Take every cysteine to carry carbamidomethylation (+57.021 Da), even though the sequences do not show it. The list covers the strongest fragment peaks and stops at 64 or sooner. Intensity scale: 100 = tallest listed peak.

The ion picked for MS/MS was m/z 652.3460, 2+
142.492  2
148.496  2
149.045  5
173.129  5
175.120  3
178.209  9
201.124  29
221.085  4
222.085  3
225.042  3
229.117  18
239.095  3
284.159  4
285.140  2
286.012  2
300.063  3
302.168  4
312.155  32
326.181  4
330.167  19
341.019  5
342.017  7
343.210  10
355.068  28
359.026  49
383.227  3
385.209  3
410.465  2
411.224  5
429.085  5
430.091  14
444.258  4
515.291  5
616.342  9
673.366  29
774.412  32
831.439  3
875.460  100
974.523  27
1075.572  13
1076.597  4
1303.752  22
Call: DLTVTTGTATPAR - 99%
PTMs: none
Formula: C54H94N16O21
Calculated monoisotopic mass: 1302.6779 Da
Error: -0.4 ppm
Matched intensity: 64%
Protein's organism: Trichoplusia ni
Observed mass: 1302.677 Da
Order not shown by the fragments: D1-L2, P11-A12
Annotation:
142.492  2 [?]
148.496  2 [?]
149.045  5 [?]
173.129  5 [?]
175.120  3 [y(1)]
178.209  9 [?]
201.124  29 [a(2)]
221.085  4 [?]
222.085  3 [?]
225.042  3 [?]
229.117  18 [b(2)]
239.095  3 [?]
284.159  4 [?]
285.140  2 [?]
286.012  2 [?]
300.063  3 [?]
302.168  4 [a(3)]
312.155  32 [b(3)-H2O]
326.181  4 [y(3)-NH3]
330.167  19 [b(3)]
341.019  5 [?]
342.017  7 [?]
343.210  10 [y(3)]
355.068  28 [?]
359.026  49 [?]
383.227  3 [?]
385.209  3 [?]
410.465  2 [?]
411.224  5 [b(4)-H2O]
429.085  5 [?]
430.091  14 [?]
444.258  4 [y(4)]
515.291  5 [y(5)]
616.342  9 [y(6)]
673.366  29 [y(7)]
774.412  32 [y(8)]
831.439  3 [?]
875.460  100 [y(9)]
974.523  27 [y(10)]
1075.572  13 [y(11)]
1076.597  4 [?]
1303.752  22 [?]

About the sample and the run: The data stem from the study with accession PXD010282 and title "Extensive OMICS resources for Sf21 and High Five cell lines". The study's record names Spodoptera frugiperda and Trichoplusia ni. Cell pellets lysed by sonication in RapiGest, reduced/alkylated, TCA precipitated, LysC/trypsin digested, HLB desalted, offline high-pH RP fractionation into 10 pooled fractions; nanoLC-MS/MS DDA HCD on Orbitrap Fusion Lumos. Experimental condition: strain: High Five; material: cells; extract: tryptic peptides, high pH reversed-phase prefractionated; method: MaxQuant Andromeda peak list, HCD FTMS. Protease: trypsin. Peaks come from MaxQuant's processed lists, in which most multiply charged fragments are given as 1+.